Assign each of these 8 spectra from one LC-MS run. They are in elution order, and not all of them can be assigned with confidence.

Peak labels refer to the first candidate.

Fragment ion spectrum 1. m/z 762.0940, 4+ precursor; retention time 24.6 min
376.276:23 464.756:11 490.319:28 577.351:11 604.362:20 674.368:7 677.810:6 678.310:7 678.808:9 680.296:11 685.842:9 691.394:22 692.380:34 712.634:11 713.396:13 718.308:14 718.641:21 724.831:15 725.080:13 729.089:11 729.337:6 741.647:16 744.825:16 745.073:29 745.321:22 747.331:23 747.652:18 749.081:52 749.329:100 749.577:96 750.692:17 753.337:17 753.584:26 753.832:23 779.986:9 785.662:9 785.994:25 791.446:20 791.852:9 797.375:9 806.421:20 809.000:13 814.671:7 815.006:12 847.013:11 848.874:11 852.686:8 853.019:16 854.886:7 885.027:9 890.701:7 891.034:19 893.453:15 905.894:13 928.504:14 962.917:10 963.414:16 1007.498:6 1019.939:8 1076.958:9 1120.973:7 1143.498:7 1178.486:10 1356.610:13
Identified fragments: 376.28 is y1; 490.32 is y2; 604.36 is y3; 674.37 is y4-NH3; 677.81 is b9^2+; 678.31 is b9^2+ iso1; 678.81 is b9^2+ iso2; 680.30 is b15^3+; 685.84 is b10-H3PO4^2+; 691.39 is y4; 718.31 is b16^3+; 718.64 is b16^3+ iso1; 785.66 is b18^3+; 785.99 is b18^3+ iso1; 791.85 is b11^2+; 806.42 is y5; 814.67 is b19^3+; 815.01 is b19^3+ iso1; 848.87 is b12^2+; 852.69 is b20^3+; 853.02 is b20^3+ iso1; 890.70 is b21^3+; 891.03 is b21^3+ iso1; 893.45 is y6; 905.89 is b13^2+; 962.92 is b14^2+; 963.41 is b14^2+ iso1; 1007.50 is y7; 1019.94 is b15^2+; 1076.96 is b16^2+
ID: [TMT6plex]-RVHSNSS[Phospho]NYNNNNNNNSDSNNK[TMT6plex]
Est. probability: 50%
Could also be: [TMT6plex]-RVHSNS[Phospho]SNYNNNNNNNSDSNNK[TMT6plex] 30%; [TMT6plex]-RVHS[Phospho]NSSNYNNNNNNNSDSNNK[TMT6plex] 15%
The fragments leave the site open.

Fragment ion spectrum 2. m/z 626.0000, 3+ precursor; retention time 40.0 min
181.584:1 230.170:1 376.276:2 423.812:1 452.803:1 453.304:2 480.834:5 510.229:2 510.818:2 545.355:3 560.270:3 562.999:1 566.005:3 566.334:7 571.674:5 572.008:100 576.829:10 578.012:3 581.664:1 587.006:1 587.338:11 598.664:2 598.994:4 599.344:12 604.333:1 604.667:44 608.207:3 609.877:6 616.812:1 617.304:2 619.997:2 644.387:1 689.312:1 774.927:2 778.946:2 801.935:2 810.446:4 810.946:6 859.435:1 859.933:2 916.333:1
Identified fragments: 230.17 is cleaved tag; 376.28 is y1; 423.81 is y3^2+; 480.83 is y4^2+; 545.36 is y5^2+; 560.27 is b3-H3PO4; 604.67 is parent-CH4SO^3+; 609.88 is y6^2+; 620.00 is parent-H2O^3+; 644.39 is y7-H3PO4^2+; 689.31 is b4-H3PO4; 916.33 is b5
ID: [TMT6plex]-NM[Oxidation]S[Phospho]EENIK[TMT6plex]K[TMT6plex]
Est. probability: 90%
Matched intensity: 27%

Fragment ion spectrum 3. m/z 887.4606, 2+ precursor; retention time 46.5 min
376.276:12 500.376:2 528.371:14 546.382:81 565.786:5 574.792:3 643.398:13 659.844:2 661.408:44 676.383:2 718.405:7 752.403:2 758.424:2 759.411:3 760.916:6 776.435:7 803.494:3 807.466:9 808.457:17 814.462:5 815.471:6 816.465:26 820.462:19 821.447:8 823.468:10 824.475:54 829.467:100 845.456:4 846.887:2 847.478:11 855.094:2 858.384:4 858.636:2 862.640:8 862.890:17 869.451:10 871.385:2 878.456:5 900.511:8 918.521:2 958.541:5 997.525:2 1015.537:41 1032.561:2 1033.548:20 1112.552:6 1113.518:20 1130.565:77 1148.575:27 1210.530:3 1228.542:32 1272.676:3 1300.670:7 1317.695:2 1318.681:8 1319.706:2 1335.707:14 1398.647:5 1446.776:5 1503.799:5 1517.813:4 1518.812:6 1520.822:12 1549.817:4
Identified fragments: 376.28 is y1; 528.37 is y3-H2O; 546.38 is y3; 565.79 is b9-H3PO4^2+; 643.40 is y4-H2O; 661.41 is y4; 718.41 is b5; 758.42 is y5-H2O; 759.41 is y5-NH3; 776.44 is y5; 814.46 is b6-NH3; 845.46 is y6-H3PO4; 878.46 is parent-H2O^2+; 900.51 is b7-H3PO4; 958.54 is y7-H3PO4; 1015.54 is b8-H3PO4; 1113.52 is b8; 1130.57 is b9-H3PO4; 1210.53 is b9-H2O; 1228.54 is b9; 1300.67 is b11-H3PO4; 1398.65 is b11
ID: [TMT6plex]-STSGRLS[Phospho]DDGIK[TMT6plex]
Est. probability: 99%
Matched intensity: 47%

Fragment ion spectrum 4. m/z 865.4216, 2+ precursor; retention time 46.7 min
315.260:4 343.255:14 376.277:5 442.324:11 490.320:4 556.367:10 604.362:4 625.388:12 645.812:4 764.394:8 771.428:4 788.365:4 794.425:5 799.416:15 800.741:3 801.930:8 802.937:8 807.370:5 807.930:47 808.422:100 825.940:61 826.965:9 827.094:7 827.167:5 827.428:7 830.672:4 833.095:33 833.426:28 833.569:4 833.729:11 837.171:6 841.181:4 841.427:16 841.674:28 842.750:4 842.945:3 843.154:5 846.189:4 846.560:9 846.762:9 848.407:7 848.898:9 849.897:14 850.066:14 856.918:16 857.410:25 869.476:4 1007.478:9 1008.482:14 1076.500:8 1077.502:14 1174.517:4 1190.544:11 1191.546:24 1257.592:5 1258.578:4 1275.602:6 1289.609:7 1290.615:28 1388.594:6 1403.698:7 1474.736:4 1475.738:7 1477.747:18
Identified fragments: 315.26 is a1; 343.26 is b1; 376.28 is y1; 442.32 is b2; 490.32 is y2; 556.37 is b3; 604.36 is y3; 625.39 is b4-H3PO4; 764.39 is y4; 1007.48 is y6; 1076.50 is y7-H3PO4; 1190.54 is y8-H3PO4; 1289.61 is y9-H3PO4
ID: [TMT6plex]-IVNS[Phospho]NEC[Carbamidomethyl]NNK[TMT6plex]
Est. probability: 99%
Matched intensity: 13%

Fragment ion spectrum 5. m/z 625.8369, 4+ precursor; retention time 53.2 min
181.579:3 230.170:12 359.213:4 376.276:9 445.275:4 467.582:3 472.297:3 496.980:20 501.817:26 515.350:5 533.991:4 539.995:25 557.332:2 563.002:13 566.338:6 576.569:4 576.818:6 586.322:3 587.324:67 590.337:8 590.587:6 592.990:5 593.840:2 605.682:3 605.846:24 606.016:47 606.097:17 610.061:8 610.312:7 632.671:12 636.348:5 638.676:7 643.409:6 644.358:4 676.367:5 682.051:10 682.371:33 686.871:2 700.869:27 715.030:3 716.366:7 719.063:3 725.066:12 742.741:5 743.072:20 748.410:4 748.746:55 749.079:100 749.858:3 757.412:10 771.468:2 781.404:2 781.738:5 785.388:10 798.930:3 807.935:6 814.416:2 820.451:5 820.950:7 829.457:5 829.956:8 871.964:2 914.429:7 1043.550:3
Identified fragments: 230.17 is cleaved tag; 359.21 is b1; 376.28 is y1; 445.28 is y5^2+; 472.30 is b2; 496.98 is y8^3+; 501.82 is y6^2+; 515.35 is y2-NH3; 540.00 is y9^3+; 557.33 is y7-H2O^2+; 566.34 is y7^2+; 587.32 is b3; 636.35 is b7-H3PO4^2+; 638.68 is y11^3+; 643.41 is y3-NH3; 700.87 is b8-H3PO4^2+; 716.37 is b4; 749.86 is b8^2+; 757.41 is b9-H3PO4^2+; 771.47 is y4-NH3; 785.39 is b5-H3PO4; 807.94 is b10-H3PO4^2+; 871.96 is b11-H3PO4^2+; 914.43 is b6-H3PO4
ID: [TMT6plex]-EIDES[Phospho]EK[TMT6plex]EITQQRK[TMT6plex]
Est. probability: 99%
Matched intensity: 37%

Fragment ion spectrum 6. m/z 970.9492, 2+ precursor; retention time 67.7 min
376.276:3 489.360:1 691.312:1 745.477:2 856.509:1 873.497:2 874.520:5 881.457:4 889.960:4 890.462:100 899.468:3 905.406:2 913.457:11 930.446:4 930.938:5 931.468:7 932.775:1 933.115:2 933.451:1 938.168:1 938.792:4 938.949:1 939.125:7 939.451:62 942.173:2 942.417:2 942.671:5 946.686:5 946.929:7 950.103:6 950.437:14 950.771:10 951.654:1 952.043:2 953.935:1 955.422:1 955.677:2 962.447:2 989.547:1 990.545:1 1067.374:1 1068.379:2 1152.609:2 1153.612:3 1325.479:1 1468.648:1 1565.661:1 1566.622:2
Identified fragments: 376.28 is y1; 489.36 is y2; 691.31 is b4-H3PO4; 745.48 is y4; 856.51 is y5-H2O; 874.52 is y5; 938.95 is parent-CH4SO^2+; 989.55 is y6; 990.55 is y6 iso1; 1067.37 is b6; 1152.61 is y7
ID: [TMT6plex]-M[Oxidation]MNS[Phospho]YDEQQLK[TMT6plex]
Est. probability: 75%
Could also be: [TMT6plex]-MM[Oxidation]NS[Phospho]YDEQQLK[TMT6plex] 15%
The fragments leave the site open.

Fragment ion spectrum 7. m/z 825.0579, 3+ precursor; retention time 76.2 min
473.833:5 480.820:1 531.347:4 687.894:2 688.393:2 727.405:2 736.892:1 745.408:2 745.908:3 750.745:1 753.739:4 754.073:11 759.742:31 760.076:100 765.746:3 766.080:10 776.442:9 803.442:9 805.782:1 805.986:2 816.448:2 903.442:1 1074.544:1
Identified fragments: 473.83 is y4^2+; 531.35 is y5^2+; 687.89 is y8-H3PO4^2+; 688.39 is y8-H3PO4^2+ iso1; 736.89 is y8^2+; 745.41 is y9-H3PO4^2+; 745.91 is y9-H3PO4^2+ iso1; 903.44 is b6-H3PO4
ID: [TMT6plex]-NLFS[Phospho]DDES[Phospho]DDGRK[TMT6plex]K[TMT6plex]
Est. probability: 90%
Matched intensity: 10%

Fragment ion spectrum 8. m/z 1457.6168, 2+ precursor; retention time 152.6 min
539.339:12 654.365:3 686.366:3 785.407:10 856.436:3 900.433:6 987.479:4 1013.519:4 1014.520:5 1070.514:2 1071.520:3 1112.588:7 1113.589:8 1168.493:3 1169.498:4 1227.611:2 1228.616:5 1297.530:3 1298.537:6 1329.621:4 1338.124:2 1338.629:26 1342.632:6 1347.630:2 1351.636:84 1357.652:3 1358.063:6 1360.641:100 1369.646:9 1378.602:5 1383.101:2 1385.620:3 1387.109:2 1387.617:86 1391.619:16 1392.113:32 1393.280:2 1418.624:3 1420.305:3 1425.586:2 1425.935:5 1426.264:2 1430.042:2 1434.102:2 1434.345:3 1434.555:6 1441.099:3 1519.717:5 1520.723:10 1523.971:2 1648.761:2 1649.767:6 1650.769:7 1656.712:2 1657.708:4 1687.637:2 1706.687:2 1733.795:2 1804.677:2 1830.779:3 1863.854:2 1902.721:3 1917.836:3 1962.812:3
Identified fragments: 539.34 is y2; 654.37 is y3; 686.37 is b4; 785.41 is y4; 856.44 is b6-H3PO4; 900.43 is y5; 987.48 is b7-H3PO4; 1013.52 is y6; 1014.52 is y6 iso1; 1112.59 is y7; 1113.59 is y7 iso1; 1168.49 is b8-H3PO4; 1169.50 is b8-H3PO4 iso1; 1227.61 is y8; 1297.53 is b9-H3PO4; 1519.72 is y10; 1648.76 is y11
ID: [TMT6plex]-VENNTS[Phospho]MT[Phospho]EYEDVIDMDYK[TMT6plex]
Est. probability: 70%
Could also be: [TMT6plex]-VENNT[Phospho]SMT[Phospho]EYEDVIDMDYK[TMT6plex] 30%
The fragments leave the site open.

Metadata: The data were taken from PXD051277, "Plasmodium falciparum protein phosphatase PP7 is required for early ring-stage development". The biological source of the sample is Plasmodium falciparum 3D7. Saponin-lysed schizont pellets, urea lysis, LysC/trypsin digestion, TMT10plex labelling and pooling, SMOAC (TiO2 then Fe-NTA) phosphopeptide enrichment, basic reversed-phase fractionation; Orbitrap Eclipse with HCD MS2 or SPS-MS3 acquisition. Conditions of this sample: strain: 3D7 DiCre PP7-HA:loxP; material: schizonts (saponin-lysed parasite pellet); medium: RPMI 1640 with Albumax II in human erythrocytes; extract: SMOAC phosphopeptide enrichment, basic reversed-phase fractionation; tmt channels: vehicle (DMSO) vs rapamycin-induced PP7 disruption, 5 each; fraction: fraction 4. The digestion used trypsin. These are CID spectra acquired on Orbitrap Eclipse.